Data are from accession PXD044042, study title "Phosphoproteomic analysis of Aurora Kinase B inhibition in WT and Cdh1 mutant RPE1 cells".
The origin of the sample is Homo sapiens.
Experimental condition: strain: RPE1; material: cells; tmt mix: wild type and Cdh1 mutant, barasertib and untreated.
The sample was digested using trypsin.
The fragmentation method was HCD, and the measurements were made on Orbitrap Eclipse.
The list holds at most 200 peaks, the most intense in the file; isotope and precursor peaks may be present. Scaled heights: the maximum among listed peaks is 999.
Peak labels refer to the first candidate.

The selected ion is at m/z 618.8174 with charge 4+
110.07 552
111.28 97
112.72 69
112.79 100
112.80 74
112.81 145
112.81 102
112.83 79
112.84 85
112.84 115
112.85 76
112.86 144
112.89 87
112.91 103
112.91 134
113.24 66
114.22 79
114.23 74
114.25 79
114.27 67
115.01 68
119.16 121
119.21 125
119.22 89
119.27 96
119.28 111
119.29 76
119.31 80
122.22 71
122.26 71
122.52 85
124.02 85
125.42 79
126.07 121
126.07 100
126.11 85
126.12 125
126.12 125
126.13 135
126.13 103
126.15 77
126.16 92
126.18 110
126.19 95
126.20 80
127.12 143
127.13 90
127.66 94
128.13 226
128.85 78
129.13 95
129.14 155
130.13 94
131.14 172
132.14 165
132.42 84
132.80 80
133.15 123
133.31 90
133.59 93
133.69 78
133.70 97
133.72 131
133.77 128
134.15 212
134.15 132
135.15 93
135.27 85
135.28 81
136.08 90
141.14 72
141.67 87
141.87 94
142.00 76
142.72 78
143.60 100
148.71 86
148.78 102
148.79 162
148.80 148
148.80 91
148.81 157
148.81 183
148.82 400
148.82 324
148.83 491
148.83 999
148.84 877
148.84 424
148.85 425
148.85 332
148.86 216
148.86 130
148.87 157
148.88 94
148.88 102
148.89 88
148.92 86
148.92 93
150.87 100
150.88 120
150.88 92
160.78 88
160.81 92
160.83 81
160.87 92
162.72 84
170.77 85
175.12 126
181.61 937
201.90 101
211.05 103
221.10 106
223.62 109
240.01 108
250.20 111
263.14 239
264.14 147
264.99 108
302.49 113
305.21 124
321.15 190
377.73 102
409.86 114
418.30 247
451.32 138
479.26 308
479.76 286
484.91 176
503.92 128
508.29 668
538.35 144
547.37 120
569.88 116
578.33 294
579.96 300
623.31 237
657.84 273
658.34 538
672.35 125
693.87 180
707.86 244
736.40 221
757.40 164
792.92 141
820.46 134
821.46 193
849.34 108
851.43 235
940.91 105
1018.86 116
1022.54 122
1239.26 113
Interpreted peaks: 175.12 (y1 +R) | 508.29 (y4 +GIY) | 623.31 (y5 +D) | 736.40 (y6 +I) | 851.43 (y7 +D) | 418.30 (b1 +(+304.21)-L) | 578.33 (b2 +C(+57.02)) | 820.46 (b4 +IE) | 479.26 (b5^2+ +H) | 657.84 (b8^2+ +VEE) | 321.15 (y2-NH3) | 110.07 (immonium H) | 136.08 (immonium Y) | 305.21 (cleaved tag) | 126.12 (tag reporter) | 126.12 (tag reporter) | 126.13 (tag reporter) | 126.13 (tag reporter) | 127.12 (tag reporter) | 127.13 (tag reporter) | 128.13 (tag reporter) | 129.13 (tag reporter) | 129.14 (tag reporter) | 130.13 (tag reporter) | 131.14 (tag reporter) | 132.14 (tag reporter) | 133.15 (tag reporter) | 134.15 (tag reporter) | 134.15 (tag reporter) | 135.15 (tag reporter) | 479.76 (b5^2+ isotope)
What it could be:
1. (+304.21)-LC(+57.02)IEHVEEHGLDIDGIYR - 99%
Calculated mass: 2471.2439 Da
Error: -1.4 ppm
Backbone bonds with an ion: 10 of 17
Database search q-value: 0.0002
Source protein: Rho GTPase-activating protein 12 (ARHGAP12, Q8IWW6)
Protein's organism: Homo sapiens
Neutral mass: 2471.240 Da
Stretches of unproven order: I3-E4, V6-E8, H9-L11, G15-Y17